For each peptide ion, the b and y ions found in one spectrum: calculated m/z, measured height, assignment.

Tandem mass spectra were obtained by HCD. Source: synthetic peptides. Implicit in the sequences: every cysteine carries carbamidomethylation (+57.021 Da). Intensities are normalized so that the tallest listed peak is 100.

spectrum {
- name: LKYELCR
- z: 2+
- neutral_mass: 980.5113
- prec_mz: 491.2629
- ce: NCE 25
#peak_mz,Intensity %,Ion
175.119,2,y1
242.186,30,b2
335.150,3,y2
370.673,1,y5^2
405.250,6,b3
434.721,43,y6^2
448.234,8,y3
534.292,1,b4
577.276,16,y4
740.340,100,y5
868.435,3,y6
}

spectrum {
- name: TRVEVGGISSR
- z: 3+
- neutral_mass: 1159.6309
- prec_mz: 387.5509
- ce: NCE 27
#peak_mz,Intensity %,Ion
175.095,2,y3^2
175.119,8,y1
231.637,6,y4^2
243.637,4,b4^2
258.156,5,b2
262.151,9,y2
321.682,1,b6^2
349.183,100,y3
350.193,15,b7^2
357.224,4,b3
462.267,13,y4
486.267,63,b4
519.289,23,y5
576.310,42,y6
585.336,15,b5
642.357,10,b6
675.378,2,y7
699.378,46,b7
812.462,1,b8
}

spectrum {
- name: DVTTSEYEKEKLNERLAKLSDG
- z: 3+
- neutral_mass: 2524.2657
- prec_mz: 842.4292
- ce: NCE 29
#peak_mz,Intensity %,Ion
191.066,8,y2
215.103,66,b2
278.098,11,y3
316.150,22,b3
391.182,8,y4
519.277,9,y5
672.386,11,y12^2
736.907,11,y13^2
800.954,23,y14^2
859.500,5,y8
865.476,22,y15^2
947.007,44,y16^2
1004.005,6,b17^2
1011.529,36,y17^2
1055.045,62,y18^2
1068.053,30,b18^2
1102.585,12,y10
1105.569,55,y19^2
1124.595,11,b19^2
1156.092,100,y20^2
1215.669,9,y11
1343.764,11,y12
1472.807,6,y13
}